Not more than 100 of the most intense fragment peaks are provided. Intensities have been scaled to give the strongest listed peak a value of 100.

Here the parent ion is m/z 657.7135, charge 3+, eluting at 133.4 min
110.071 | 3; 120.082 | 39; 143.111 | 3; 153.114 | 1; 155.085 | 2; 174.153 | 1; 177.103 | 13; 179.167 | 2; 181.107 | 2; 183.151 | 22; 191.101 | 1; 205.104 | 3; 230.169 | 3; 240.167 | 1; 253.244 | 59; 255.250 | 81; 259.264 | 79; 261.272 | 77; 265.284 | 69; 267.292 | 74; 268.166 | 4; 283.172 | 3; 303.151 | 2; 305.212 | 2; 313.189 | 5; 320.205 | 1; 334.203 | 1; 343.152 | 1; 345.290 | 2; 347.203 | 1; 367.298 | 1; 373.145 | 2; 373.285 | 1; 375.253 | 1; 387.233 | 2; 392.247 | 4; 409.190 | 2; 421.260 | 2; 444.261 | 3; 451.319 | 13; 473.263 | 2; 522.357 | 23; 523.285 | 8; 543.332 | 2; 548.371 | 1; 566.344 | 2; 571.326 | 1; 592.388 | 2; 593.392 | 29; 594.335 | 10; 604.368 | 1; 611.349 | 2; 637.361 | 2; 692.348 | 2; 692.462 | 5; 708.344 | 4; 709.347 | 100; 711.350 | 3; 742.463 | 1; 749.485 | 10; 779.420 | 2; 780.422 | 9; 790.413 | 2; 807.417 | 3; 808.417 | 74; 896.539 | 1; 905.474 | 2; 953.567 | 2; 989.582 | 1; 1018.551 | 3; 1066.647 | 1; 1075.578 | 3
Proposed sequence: (tmtpro)-SMADVPLGFGVAAK(tmtpro) - 99%
Modifications: a TMTpro tag on the N-terminus and a TMTpro tag on K14 | Molecular formula: C77[13C]14H149N17[15N]4O24S | Theoretical neutral mass: 1970.1156 Da | Error: +1.5 ppm | Explained intensity: 38% | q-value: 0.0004 | Termini: one end was not made by the enzyme | Order not fixed by the main ion series: none
Ions assigned: 451.319 (y1) | 522.357 (y2) | 593.392 (y3) | 692.462 (y4) | 749.485 (y5) | 375.253 (y5^2+) | 896.539 (y6) | 953.567 (y7) | 1066.647 (y8) | 392.247 (b1) | 523.285 (b2) | 594.335 (b3) | 709.347 (b4) | 808.417 (b5) | 905.474 (b6) | 1018.551 (b7) | 1075.578 (b8) | 790.413 (b5-H2O) | 780.422 (a5) | 268.166 (internal PLG) | 571.326 (internal PLGFGV) | 120.082 (imm. F) | 305.212 (cleaved tag)

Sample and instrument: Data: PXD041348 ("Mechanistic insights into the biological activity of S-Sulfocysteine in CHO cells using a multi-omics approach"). Source organism: Cricetulus griseus. Sample details: run type: fraction series; strain: CHO-K1 GS; material: cells; extract: tryptic peptides, high pH reversed-phase fraction; fraction: fraction 4. Proteolysis was carried out with trypsin. Instrument | timsTOF Pro.